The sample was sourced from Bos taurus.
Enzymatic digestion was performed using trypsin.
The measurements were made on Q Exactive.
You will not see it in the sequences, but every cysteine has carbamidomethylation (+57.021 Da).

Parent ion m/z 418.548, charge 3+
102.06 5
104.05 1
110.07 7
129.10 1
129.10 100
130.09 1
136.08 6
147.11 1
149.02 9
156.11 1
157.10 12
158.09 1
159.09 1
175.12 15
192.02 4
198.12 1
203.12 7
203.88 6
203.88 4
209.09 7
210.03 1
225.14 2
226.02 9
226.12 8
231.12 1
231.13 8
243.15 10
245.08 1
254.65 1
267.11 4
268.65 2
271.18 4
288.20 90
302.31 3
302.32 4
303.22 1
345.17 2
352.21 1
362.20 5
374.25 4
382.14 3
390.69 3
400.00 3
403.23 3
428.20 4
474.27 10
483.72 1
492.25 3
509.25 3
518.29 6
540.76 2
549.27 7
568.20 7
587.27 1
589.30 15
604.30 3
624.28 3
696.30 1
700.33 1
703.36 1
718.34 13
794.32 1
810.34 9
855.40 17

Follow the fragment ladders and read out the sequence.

A neutral mass of 1252.622 Da follows from the precursor at m/z 418.548 with charge 3+.

In the y series, reading runs from the C-terminus and begins at water plus a proton (19.018):
y1 175.12: +156.10 = R
y2 288.20: +113.08 = L/I
y3 403.23: +115.03 = D
y4 474.27: +71.04 = A
y5 589.30: +115.03 = D
y6 718.34: +129.04 = E
y7 855.40: +137.06 = H
The last y ion falls 398.23 short of MH+, which corresponds to a stretch that the mass alone does not identify

Combined: [gap 398.23]HEDADLR. These steps give only the mass of each gap. Mass does not tell L from I, so L stands for either.

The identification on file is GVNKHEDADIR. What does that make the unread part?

GVNK weighs 398.228, for the gap of 398.23.
Total: 1252.616 Da calculated, 1252.622 Da from the precursor.

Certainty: confident
Peak identities:
mz,ion
175.12,y_1
288.20,y_2
403.23,y_3
474.27,y_4
589.30,y_5
718.34,y_6
855.40,y_7
428.20,y_7(2+)
492.25,y_8(2+)
549.27,y_9(2+)
157.10,b_2
268.65,b_5(2+)
390.69,b_7(2+)
483.72,b_9(2+)
158.09,y_1-NH3
271.18,y_2-NH3
700.33,y_6-H2O
540.76,y_9-NH3(2+)
518.29,b_5-H2O
129.10,a_2
243.15,a_3
245.08,internal ED
267.11,internal HE
382.14,internal HED
509.25,internal NKHE
102.06,immonium E
110.07,immonium H